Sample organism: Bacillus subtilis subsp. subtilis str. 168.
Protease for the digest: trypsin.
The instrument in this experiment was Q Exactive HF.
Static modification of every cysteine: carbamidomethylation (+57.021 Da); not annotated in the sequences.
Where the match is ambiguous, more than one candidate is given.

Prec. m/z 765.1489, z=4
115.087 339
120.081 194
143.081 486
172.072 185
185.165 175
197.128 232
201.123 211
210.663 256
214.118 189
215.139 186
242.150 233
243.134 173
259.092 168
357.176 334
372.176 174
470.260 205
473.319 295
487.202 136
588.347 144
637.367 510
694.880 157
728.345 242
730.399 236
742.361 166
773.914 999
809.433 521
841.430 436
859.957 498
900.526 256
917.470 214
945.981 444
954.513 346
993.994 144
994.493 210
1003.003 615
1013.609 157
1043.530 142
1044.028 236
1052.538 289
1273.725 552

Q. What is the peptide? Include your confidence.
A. AAVDIEELIVNGDTASADPYLAQLDGIRK, probability 99%

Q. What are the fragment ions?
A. 473.319 [y(4)]; 588.347 [y(5)]; 900.526 [y(8)]; 1013.609 [y(9)]; 1273.725 [y(11)]; 637.367 [y(11)++]; 694.880 [y(12)++]; 730.399 [y(13)++]; 773.914 [y(14)++]; 809.433 [y(15)++]; 859.957 [y(16)++]; 917.470 [y(17)++]; 945.981 [y(18)++]; 1003.003 [y(19)++]; 1052.538 [y(20)++]; 143.081 [b(2)]; 242.150 [b(3)]; 357.176 [b(4)]; 470.260 [b(5)]; 728.345 [b(7)]; 841.430 [b(8)]; 954.513 [b(9)]; 993.994 [y(19)-H2O++]; 994.493 [y(19)-NH3++]; 1043.530 [y(20)-H2O++]; 1044.028 [y(20)-NH3++]; 115.087 [a(2)]; 172.072 [internal NG]; 214.118 [internal VN]; 215.139 [internal IE-CO]; 243.134 [internal IE]; 259.092 [internal EE]; 372.176 [internal IEE]; 487.202 [internal DIEE]

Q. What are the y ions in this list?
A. y4, y5, y8, y9, y11, y12, y13, y14, y15, y16, y17, y18, y19 and y20.

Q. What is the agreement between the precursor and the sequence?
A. Theory gives m/z 765.1489; the error is then 0.0 ppm.

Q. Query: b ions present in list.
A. b2, b3, b4, b5, b7, b8 and b9.

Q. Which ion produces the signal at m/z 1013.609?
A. What appears at m/z 1013.609 is y(9), namely the last 9 residues (LAQLDGIRK), charge 1+.